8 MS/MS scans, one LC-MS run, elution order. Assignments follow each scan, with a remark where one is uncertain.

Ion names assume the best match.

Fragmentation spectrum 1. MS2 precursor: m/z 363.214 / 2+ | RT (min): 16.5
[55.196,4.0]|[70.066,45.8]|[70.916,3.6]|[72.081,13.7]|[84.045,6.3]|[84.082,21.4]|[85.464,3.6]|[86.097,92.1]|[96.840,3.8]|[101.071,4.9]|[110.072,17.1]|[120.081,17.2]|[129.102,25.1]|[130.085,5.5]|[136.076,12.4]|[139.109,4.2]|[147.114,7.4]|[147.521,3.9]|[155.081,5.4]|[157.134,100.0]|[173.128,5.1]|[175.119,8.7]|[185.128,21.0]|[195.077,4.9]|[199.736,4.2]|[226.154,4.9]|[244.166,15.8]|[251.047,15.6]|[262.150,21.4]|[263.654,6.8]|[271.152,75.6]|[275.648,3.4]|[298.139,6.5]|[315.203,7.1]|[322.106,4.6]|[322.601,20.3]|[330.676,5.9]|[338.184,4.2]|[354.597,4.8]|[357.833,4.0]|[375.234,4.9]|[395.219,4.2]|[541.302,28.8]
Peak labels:
m/z 147.114: y1
m/z 244.166: y2
m/z 315.203: y3
m/z 541.302: y5
m/z 271.152: y5²⁺
m/z 185.128: b2
m/z 129.102: y1-H2O
m/z 130.085: y1-NH3
m/z 226.154: y2-H2O
m/z 262.150: y5-H2O²⁺
m/z 157.134: a2
m/z 298.139: PEA internal
m/z 70.066: P immonium
m/z 84.045: E-H2O immonium
m/z 84.082: K-NH3 immonium
m/z 86.097: L/I immonium
Putative peptide: AIPEAPK
Match probability: 35%
Precursor neutral mass: 724.413 Da

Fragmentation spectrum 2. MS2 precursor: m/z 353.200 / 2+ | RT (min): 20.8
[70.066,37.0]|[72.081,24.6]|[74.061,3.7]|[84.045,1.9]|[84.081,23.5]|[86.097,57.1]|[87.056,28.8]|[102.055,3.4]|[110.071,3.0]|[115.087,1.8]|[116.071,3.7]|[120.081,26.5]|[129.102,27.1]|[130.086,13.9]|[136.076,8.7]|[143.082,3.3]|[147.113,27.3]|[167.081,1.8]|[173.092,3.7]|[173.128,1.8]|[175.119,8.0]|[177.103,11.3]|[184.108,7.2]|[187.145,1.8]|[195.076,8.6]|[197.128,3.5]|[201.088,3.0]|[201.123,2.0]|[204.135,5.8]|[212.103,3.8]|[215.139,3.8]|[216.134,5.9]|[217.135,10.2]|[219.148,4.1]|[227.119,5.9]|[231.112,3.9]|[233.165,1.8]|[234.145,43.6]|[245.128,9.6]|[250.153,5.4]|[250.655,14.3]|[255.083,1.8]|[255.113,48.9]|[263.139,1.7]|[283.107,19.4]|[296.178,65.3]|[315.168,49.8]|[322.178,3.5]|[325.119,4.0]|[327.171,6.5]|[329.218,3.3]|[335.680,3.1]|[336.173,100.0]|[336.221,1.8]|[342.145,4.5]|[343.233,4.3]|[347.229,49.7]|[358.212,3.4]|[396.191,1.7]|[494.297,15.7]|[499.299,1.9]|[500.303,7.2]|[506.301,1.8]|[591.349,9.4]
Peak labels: nothing assigned
Putative peptide: unidentified
Precursor neutral mass: 704.385 Da

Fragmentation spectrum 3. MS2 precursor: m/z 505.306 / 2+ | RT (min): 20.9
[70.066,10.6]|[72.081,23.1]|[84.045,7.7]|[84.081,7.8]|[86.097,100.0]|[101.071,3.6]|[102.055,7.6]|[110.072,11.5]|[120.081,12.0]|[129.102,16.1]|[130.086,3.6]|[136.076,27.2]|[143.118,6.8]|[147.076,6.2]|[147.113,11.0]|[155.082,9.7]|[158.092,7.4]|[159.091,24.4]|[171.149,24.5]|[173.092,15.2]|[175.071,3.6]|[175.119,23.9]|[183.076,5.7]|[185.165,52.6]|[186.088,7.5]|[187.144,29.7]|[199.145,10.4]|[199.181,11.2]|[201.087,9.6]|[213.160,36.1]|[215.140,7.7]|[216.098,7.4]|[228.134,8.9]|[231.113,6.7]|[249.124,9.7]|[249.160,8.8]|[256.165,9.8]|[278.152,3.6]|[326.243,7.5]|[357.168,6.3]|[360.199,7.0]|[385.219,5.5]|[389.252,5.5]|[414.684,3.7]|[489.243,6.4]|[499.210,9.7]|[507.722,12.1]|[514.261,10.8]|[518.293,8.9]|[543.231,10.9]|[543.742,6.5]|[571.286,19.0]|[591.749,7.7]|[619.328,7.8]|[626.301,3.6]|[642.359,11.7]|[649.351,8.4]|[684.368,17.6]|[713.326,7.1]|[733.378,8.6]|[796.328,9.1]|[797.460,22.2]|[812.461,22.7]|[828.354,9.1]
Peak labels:
m/z 147.113: y1
m/z 385.219: y3
m/z 571.286: y5
m/z 684.368: y6
m/z 213.160: b2
m/z 326.243: b3
m/z 129.102: y1-H2O
m/z 130.086: y1-NH3
m/z 185.165: a2
m/z 72.081: V immonium
m/z 84.081: K-NH3 immonium
m/z 86.097: L/I immonium
m/z 110.072: H immonium
Putative peptide: LVIIADHTK
Match probability: 75%
Precursor neutral mass: 1008.597 Da

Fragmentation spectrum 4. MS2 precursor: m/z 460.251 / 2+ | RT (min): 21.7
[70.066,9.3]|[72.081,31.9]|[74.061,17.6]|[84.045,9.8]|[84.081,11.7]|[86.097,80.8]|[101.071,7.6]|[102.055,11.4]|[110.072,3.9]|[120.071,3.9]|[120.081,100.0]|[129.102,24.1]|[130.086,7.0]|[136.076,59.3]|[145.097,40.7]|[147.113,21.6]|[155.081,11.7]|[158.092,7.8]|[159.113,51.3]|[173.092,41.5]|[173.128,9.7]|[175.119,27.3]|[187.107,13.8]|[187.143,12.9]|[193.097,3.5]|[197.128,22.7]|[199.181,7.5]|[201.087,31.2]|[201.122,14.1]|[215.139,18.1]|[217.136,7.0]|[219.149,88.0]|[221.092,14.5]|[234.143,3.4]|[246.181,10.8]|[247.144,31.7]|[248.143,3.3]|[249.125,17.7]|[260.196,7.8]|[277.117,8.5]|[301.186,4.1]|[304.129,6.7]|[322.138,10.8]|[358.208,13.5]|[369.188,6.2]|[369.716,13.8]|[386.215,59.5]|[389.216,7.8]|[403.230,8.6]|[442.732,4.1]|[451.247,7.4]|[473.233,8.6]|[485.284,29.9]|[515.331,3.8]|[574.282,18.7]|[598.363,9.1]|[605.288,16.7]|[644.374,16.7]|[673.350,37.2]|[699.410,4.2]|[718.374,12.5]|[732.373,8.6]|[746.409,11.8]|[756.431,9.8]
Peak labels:
m/z 175.119: y1
m/z 386.215: y3
m/z 485.284: y4
m/z 598.363: y5
m/z 699.410: y6
m/z 756.431: y7
m/z 221.092: b2
m/z 322.138: b3
m/z 158.092: y1-NH3
m/z 369.188: y3-NH3
m/z 369.716: y7-H2O²⁺
m/z 304.129: b3-H2O
m/z 193.097: a2
m/z 451.247: parent-H2O²⁺
m/z 70.066: P immonium
m/z 72.081: V immonium
m/z 74.061: T immonium
m/z 86.097: L/I immonium
m/z 136.076: Y immonium
Putative peptide: YGTLVPNR
Match probability: 90%
Modifications: none
Molecular formula: C41H66N12O12
Intensity explained: 33%
Backbone bonds with an ion: 6 of 7
Organism: Psylliodes chrysocephalus
Precursor neutral mass: 918.487 Da

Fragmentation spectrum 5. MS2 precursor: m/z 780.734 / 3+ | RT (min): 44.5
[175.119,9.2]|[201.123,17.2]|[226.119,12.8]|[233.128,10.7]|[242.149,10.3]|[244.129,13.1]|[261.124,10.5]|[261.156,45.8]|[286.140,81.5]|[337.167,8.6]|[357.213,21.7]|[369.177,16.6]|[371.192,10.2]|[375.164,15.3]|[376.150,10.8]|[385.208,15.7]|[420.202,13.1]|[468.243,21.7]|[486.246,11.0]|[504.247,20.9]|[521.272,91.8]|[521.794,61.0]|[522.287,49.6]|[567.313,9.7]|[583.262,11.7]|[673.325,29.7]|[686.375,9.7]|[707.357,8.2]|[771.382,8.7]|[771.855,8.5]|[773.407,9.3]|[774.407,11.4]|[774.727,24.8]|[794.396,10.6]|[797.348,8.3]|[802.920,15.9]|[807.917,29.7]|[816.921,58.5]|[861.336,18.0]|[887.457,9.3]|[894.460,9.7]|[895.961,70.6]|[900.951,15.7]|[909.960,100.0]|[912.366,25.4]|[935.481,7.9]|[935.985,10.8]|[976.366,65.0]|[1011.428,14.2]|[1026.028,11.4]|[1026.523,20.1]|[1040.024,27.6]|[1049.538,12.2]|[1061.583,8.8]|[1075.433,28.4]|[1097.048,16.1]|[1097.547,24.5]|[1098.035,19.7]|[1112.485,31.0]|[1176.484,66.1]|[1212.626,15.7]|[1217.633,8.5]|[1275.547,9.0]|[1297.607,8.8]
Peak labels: nothing assigned
Putative peptide: no reliable match
Precursor neutral mass: 2339.180 Da
Some peaks fit a peptide that may have been co-isolated: VGEVTVDMM[+15.9949]YGGMR (2+), giving y1 175.119, b3 286.140, b4 385.208, y4 420.202, y5 583.262, y7 861.336, y8 976.366, y9 1075.433, y10 1176.484, y11 1275.547

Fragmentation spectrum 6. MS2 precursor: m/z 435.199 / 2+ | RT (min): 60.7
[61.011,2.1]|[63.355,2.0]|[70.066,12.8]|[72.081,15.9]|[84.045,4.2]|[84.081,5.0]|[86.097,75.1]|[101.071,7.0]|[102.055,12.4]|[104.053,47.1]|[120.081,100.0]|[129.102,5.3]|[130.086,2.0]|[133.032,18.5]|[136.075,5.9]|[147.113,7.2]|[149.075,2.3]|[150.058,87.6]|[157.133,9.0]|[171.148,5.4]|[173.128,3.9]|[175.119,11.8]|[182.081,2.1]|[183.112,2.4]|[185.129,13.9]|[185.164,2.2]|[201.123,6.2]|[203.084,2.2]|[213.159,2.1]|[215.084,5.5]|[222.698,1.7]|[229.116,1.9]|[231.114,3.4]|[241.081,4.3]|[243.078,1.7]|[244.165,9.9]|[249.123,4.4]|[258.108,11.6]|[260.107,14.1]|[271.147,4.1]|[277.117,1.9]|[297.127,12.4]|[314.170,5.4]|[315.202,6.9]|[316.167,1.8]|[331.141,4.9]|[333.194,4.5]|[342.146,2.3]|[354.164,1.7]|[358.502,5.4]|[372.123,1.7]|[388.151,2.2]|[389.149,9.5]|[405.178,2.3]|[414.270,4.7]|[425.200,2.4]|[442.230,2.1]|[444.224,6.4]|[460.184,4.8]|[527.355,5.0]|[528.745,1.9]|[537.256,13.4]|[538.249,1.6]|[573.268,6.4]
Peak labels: nothing assigned
Putative peptide: no reliable match
Precursor neutral mass: 868.383 Da

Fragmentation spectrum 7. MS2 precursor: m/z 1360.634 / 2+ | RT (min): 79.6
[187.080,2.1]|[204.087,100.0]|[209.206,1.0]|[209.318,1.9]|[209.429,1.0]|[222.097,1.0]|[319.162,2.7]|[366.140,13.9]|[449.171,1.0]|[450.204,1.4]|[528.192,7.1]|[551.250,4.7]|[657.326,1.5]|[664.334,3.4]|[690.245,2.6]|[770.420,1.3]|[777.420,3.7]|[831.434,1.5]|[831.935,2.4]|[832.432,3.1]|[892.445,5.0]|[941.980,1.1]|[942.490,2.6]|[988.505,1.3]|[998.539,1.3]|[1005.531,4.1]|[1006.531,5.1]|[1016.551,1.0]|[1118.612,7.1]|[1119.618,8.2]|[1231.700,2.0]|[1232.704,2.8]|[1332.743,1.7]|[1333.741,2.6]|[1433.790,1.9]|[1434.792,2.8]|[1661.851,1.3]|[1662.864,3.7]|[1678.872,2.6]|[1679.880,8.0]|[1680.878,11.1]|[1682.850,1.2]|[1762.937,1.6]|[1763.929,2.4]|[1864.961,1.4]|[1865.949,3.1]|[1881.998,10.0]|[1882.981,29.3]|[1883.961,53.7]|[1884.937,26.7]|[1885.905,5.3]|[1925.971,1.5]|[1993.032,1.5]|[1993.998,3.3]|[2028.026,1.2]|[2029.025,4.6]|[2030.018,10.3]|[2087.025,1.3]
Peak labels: nothing assigned
Putative peptide: not identified
Precursor neutral mass: 2719.253 Da

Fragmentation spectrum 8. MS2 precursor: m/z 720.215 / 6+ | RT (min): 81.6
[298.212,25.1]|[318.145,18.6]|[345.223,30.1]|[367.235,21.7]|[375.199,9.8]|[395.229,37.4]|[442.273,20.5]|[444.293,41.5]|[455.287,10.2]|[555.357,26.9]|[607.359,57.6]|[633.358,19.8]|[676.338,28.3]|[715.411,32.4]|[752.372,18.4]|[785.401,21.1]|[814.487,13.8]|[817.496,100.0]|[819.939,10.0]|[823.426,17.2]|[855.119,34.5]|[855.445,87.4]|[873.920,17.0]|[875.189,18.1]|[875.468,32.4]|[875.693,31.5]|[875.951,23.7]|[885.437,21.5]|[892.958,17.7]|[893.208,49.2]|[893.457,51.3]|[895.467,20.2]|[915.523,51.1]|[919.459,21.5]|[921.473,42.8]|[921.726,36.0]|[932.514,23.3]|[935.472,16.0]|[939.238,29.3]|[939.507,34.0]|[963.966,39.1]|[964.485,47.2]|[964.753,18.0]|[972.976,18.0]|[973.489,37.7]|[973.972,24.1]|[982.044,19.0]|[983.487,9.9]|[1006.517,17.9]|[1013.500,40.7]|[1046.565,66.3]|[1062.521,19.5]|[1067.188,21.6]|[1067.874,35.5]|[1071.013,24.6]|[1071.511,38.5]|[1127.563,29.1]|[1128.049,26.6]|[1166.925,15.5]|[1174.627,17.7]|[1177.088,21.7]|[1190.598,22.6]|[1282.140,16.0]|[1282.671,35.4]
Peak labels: nothing assigned
Putative peptide: not identified
Precursor neutral mass: 4315.246 Da

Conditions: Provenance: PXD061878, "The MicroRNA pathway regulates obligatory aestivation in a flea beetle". The biological material was derived from Psylliodes chrysocephalus. Whole bodies of four females pooled, urea/thiourea extraction, chloroform/methanol precipitation, trypsin digestion in RapiGest, C18 StageTip cleanup; nano-LC reversed phase on Q Exactive HF, data-dependent top-10 HCD, label-free quantification in MaxQuant. The sample: material: whole body, adult females (pool of 4). Proteolysis: trypsin. Method used for fragmentation: HCD.